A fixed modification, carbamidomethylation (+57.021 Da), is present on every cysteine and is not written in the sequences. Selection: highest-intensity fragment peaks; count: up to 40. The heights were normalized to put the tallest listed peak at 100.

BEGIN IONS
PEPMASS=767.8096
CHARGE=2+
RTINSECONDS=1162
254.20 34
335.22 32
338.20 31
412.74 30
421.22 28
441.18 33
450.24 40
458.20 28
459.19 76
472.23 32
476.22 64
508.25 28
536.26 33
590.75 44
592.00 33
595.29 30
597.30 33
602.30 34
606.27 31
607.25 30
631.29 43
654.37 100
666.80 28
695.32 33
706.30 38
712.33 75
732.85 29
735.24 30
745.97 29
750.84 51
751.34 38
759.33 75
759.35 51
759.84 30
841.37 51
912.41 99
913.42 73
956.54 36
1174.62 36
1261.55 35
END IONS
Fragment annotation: 335.22 = y3; 421.22 = y7 2+; 450.24 = y4; 458.20 = b4-H2O; 476.22 = b4; 595.29 = a5; 597.30 = y5; 631.29 = y11 2+; 712.33 = y6; 841.37 = y7; 912.41 = y8; 913.42 = y8 isotope; 1174.62 = y10; 1261.55 = y11
Proposed peptides:
- WSSDFAEDFDGMK: 99%
Modified residues: none
Chemical formula: C68H91N15O24S
Theoretical neutral mass: 1533.6082 Da
Error: -2.3 ppm
Share of listed intensity explained: 39%
Protein: Beige protein homolog 1 (BPH1, P25356)
Residues: 1287-1299
Protein's organism: Saccharomyces cerevisiae
Measured neutral mass: 1533.605 Da
Order not shown by the fragments: W1-S2, G11-K13

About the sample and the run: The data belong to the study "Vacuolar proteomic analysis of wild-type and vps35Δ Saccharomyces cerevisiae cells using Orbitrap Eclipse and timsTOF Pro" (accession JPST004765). Organism of origin: Saccharomyces cerevisiae. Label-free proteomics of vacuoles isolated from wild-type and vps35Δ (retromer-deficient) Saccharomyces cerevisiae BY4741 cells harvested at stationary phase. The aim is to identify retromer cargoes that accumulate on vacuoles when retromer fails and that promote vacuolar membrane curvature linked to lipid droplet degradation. Protein cleavage by trypsin. Fragment m/z values are accurate only to about 0.5.